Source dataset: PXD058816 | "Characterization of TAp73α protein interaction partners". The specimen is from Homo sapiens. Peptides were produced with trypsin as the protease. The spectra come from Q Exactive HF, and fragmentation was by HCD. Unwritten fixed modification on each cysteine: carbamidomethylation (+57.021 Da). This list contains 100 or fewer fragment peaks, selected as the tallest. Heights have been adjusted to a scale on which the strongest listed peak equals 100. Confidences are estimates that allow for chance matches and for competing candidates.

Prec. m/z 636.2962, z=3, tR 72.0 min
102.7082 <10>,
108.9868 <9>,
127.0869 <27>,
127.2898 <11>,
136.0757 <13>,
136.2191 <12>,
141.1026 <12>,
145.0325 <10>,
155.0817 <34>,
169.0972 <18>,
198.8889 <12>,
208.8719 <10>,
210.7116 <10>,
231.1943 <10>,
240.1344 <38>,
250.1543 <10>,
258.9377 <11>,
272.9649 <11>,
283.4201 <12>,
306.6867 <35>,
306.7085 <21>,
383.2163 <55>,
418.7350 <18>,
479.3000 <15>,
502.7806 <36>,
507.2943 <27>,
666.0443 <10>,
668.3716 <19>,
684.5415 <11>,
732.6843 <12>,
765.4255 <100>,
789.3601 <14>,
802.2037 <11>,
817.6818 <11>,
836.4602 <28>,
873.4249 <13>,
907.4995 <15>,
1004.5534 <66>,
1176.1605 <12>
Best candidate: YFDMWGGDVAPFIEFL - 60%
Annotation:
765.43: y6
836.46: y7
668.37: y5
136.08: immonium Y